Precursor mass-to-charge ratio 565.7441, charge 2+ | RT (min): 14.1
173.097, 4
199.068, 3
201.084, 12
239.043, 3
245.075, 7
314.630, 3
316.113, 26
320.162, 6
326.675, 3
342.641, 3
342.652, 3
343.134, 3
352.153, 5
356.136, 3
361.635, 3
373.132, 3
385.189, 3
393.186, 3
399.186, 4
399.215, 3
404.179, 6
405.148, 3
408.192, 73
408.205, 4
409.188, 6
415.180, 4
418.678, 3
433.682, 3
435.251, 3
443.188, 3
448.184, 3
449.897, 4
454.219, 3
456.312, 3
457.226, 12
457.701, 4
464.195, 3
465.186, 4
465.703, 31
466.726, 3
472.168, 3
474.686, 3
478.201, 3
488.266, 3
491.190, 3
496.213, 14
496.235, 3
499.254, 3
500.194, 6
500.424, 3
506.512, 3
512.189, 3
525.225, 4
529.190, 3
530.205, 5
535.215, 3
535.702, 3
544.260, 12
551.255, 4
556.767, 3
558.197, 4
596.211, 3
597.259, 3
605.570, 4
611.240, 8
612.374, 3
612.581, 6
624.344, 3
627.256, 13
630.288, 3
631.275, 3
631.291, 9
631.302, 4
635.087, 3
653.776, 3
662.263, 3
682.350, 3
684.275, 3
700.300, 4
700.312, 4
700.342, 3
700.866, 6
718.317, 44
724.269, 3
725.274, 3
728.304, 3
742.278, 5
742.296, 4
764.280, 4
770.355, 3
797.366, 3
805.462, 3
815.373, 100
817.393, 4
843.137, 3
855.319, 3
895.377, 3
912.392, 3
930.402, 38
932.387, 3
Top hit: AEDPSSSHMGI
Match confidence: confident
Not ruled out: none
Theoretical neutral mass: 1129.4710 Da
Error: +2.3 ppm
Bond coverage: 7 of 10
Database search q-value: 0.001
Protein match: Seminal vesicle secretory protein 5 (Svs5, P30933)
Organism: Mus musculus
Peak assignments: 320.162 is y3 | 457.226 is y4 | 544.260 is y5 | 631.291 is y6 | 718.317 is y7 | 815.373 is y8 | 408.192 is y8^2 | 930.402 is y9 | 465.703 is y9^2 | 201.084 is b2 | 316.113 is b3 | 500.194 is b5 | 700.312 is y7-H2O | 797.366 is y8-H2O | 399.186 is y8-H2O^2 | 912.392 is y9-H2O | 491.190 is b10-H2O^2 | 245.075 is int ED | 356.136 is int SHM | 496.213 is int PSSSH | 627.256 is int PSSSHM

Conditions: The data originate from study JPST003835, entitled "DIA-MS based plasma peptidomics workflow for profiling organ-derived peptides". The sample derives from Mus musculus. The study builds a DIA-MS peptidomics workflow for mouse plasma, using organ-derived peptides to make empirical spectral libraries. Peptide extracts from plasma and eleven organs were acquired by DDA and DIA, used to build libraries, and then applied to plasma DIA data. Sample conditions: material: muscle; extract: endogenous peptide extract. The peptides were analyzed without enzymatic digestion. MS/MS acquired on timsTOF HT.